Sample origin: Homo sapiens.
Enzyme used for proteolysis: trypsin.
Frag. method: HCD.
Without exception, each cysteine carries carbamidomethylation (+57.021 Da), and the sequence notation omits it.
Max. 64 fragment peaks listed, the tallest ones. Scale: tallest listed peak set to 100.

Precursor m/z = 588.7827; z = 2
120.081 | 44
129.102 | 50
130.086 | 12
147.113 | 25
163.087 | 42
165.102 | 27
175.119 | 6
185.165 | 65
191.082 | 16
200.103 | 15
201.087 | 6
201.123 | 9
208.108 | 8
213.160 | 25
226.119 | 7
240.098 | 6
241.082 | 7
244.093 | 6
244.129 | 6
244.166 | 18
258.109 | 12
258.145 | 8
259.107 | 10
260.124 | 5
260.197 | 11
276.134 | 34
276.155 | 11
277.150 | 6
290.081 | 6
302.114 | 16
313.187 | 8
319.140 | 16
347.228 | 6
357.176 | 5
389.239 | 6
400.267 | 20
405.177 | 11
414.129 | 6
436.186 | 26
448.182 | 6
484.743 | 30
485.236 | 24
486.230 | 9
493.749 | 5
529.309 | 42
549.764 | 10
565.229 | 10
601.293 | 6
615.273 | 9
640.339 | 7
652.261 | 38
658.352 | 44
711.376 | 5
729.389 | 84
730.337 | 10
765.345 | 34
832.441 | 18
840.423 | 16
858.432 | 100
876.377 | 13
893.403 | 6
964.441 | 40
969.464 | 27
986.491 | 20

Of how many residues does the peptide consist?
A total of 9 residues.

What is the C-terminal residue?
K (lysine).

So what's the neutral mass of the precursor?
1175.551 Da, from (m/z − 1.00728) × 2.

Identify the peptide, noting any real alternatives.
* [Carbamyl]-FQEAEERPK: 90%

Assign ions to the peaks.
immonium F 120.081
y1-H2O 129.102
y1-NH3 130.086
y1 147.113
a1 163.087
b1 191.082
int EA 201.087
int QE-H2O 240.098
y2 244.166
int QE 258.109
b2-NH3 302.114
b2 319.140
y3 400.267
b3 448.182
y8-H2O^2 484.743
y8-NH3^2 485.236
int AEER 486.230
y8^2 493.749
y4 529.309
y5-H2O 640.339
y5 658.352
y6-H2O 711.376
y6 729.389
y7-H2O 840.423
y7 858.432
y8-NH3 969.464
y8 986.491

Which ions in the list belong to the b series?
b1, b2 and b3.